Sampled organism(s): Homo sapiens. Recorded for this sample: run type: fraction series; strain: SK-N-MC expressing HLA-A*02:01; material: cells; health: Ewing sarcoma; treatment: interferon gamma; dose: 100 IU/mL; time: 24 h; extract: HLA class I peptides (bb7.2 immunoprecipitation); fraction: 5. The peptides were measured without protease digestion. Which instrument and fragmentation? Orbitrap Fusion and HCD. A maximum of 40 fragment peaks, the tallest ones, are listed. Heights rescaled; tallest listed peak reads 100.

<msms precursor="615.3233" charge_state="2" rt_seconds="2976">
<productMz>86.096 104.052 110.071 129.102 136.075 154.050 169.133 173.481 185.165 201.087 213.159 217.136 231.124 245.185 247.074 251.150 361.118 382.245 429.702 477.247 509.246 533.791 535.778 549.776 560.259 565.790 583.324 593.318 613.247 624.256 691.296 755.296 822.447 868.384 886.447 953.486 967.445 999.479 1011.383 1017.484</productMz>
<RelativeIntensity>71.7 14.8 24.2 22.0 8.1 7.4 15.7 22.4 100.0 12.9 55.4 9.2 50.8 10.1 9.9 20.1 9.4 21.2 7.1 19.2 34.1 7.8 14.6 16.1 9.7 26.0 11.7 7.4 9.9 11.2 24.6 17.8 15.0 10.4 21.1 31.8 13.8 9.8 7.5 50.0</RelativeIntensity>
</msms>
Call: VLMDNM[Oxidation]KHLL 98%
PTMs: oxidation on M6
Chemical formula: C53H92N14O15S2
Calculated mass: 1228.6308 Da
Precursor mass error: +1.0 ppm
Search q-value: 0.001
Source protein: Centromere protein H (CENPH, Q9H3R5)
Position in protein: 125-134
Precursor neutral mass: 1228.632 Da
Annotated peaks:
| m/z | ion |
|---|---|
| 185.165 | a2 |
| 86.096 | immonium L/I |
| 213.159 | b2 |
| 1017.484 | y8 |
| 509.246 | y8²⁺ |
| 953.486 | y8-CH4SO |
| 565.790 | y9²⁺ |
| 110.071 | immonium H |
| 382.245 | y3 |
| 886.447 | y7 |
| 251.150 | HL internal |
| 477.247 | y8-CH4SO²⁺ |
| 549.776 | b9²⁺ |
| 822.447 | y7-CH4SO |
| 104.052 | immonium M |
| 967.445 | b8-H2O |
| 583.324 | parent-CH4SO²⁺ |
| 245.185 | y2 |
| 247.074 | MD internal |
| 999.479 | y8-H2O |
| 361.118 | MDN internal |
| 533.791 | y9-CH4SO²⁺ |